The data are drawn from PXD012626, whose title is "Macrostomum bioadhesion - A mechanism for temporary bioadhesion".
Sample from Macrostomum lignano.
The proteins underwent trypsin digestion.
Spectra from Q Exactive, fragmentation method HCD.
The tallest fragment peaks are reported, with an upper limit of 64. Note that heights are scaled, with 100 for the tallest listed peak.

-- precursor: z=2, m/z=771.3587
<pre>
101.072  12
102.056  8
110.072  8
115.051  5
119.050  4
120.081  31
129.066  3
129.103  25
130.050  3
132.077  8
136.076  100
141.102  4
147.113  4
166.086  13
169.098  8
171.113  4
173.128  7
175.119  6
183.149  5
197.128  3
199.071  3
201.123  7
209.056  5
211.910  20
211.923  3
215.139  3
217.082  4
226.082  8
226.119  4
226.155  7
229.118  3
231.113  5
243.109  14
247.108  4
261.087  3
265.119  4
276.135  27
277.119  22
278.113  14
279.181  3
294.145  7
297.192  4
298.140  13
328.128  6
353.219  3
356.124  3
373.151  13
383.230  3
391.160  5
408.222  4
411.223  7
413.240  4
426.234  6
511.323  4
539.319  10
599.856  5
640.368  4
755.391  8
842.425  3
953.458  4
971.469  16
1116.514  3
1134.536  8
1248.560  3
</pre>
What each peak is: 101.072 imm(Q) | 102.056 imm(E) | 120.081 imm(F) | 136.076 imm(Y) | 141.102 int PA-CO | 166.086 y1+ | 169.098 int PA | 197.128 int IT-H2O | 199.071 int TD-H2O | 215.139 int IT | 217.082 int TD | 226.155 b2+ | 243.109 int NQ | 276.135 y2-H2O+ | 277.119 y2-NH3+ | 278.113 int YN | 279.181 b3-H2O+ | 294.145 y2+ | 297.192 b3+ | 298.140 int PAE | 391.160 y3-NH3+ | 408.222 b4-H2O+ | 411.223 int PAEI | 426.234 b4+ | 511.323 a5+ | 539.319 b5+ | 640.368 b6+ | 755.391 b7+ | 842.425 b8+ | 953.458 b9-H2O+ | 971.469 b9+ | 1116.514 b10-H2O+ | 1134.536 b10+
Putative peptide: KPAEITDSEYNQF
Probability correct: 99%
Mods: none
Molecular formula: C68H100N16O25
Calculated monoisotopic mass: 1540.7046 Da
Matched intensity: 67%
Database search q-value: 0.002
Observed mass: 1540.703 Da
Specificity: one end was not made by the enzyme